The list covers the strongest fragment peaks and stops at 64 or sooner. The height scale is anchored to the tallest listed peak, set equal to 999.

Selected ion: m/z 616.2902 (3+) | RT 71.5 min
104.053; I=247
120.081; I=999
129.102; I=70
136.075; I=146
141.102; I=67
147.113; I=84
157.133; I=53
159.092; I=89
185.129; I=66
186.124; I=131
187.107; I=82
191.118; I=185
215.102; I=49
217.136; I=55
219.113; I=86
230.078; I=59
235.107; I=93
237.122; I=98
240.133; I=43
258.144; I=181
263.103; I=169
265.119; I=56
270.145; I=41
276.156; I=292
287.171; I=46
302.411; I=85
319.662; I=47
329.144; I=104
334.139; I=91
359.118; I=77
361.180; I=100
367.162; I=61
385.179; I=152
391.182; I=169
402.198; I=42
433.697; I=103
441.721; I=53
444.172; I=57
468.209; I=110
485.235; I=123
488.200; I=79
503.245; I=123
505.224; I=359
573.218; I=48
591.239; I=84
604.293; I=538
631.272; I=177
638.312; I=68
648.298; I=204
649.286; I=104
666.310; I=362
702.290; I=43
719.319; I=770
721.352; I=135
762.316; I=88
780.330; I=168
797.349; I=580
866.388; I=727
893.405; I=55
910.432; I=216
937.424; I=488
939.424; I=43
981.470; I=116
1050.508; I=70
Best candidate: DTK[Carbamidomethyl]TYMLAFDVNDEK (low); [Carbamidomethyl]-DTKTYMLAFDVNDEK (very low)
Precursor neutral mass: 1845.849 Da
Annotated peaks, taking the likeliest candidate: 147.113 = y1 | 276.156 = y2 | 391.182 = y3 | 505.224 = y4 | 604.293 = y5 | 719.319 = y6 | 866.388 = y7 | 433.697 = y7^2+ | 937.424 = y8 | 1050.508 = y9 | 402.198 = b3 | 503.245 = b4 | 666.310 = b5 | 797.349 = b6 | 910.432 = b7 | 981.470 = b8 | 129.102 = y1-H2O | 258.144 = y2-H2O | 488.200 = y4-NH3 | 702.290 = y6-NH3 | 485.235 = b4-H2O | 648.298 = b5-H2O | 649.286 = b5-NH3 | 780.330 = b6-NH3 | 893.405 = b7-NH3 | 638.312 = a5 | 157.133 = internal LA-CO | 185.129 = internal LA | 187.107 = internal DV-CO | 191.118 = internal AF-CO | 215.102 = internal DV | 219.113 = internal AF | 230.078 = internal ND | 235.107 = internal FD-CO | 237.122 = internal TY-CO | 263.103 = internal FD | 265.119 = internal TY | 287.171 = internal TK[Carbamidomethyl] | 329.144 = internal DVN | 334.139 = internal AFD | 359.118 = internal NDE | 444.172 = internal DVND | 104.053 = imm. M | 120.081 = imm. F | 136.075 = imm. Y

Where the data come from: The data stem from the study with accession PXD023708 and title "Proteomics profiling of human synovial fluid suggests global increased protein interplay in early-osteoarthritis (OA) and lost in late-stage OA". Biological source: Homo sapiens. The sample: material: synovial fluid; clinical group: knee osteoarthritis. Proteolytic enzyme: trypsin. MS instrument: Q Exactive HF-X | fragmentation: HCD.